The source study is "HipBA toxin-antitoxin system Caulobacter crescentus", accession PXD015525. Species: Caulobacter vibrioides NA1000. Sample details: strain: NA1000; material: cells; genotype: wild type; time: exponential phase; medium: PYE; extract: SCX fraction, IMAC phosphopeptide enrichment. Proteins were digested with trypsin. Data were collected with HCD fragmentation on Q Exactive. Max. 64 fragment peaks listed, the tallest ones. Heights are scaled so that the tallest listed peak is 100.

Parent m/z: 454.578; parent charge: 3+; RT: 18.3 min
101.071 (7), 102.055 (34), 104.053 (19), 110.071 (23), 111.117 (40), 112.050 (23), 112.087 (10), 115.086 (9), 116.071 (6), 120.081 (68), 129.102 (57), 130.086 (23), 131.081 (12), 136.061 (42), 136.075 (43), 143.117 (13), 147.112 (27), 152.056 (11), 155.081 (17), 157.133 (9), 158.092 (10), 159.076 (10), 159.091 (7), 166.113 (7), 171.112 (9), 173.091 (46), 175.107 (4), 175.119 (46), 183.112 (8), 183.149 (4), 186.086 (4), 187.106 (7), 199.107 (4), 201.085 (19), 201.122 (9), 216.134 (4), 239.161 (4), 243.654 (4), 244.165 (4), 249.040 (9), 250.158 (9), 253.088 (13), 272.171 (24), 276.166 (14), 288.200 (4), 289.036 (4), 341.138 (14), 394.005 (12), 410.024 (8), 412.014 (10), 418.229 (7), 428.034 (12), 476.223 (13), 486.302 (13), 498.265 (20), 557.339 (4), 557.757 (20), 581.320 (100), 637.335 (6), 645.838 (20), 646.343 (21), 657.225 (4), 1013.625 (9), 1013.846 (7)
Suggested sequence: AEGYRVEAPTIR
Probability: 0.99
Alternatives: none in contention
Modified residues: none
Elemental formula: C59H96N18O19
Calculated mass: 1360.7099 Da
Share of listed intensity explained: 35%
Bond coverage: 6 of 11
Taxon: Caulobacter vibrioides
Observed mass: 1360.712 Da
Stretches of unproven order: G3-E7, P9-T10
What each peak is:
102.055 → E immonium
112.087 → R-NH3 immonium
136.075 → Y immonium
158.092 → y1-NH3
173.091 → a2
175.119 → y1
201.085 → b2
243.654 → y4^2
288.200 → y2
486.302 → y4
557.339 → y5
581.320 → y10^2
637.335 → y11-NH3^2
645.838 → y11^2
646.343 → y11^2 isotope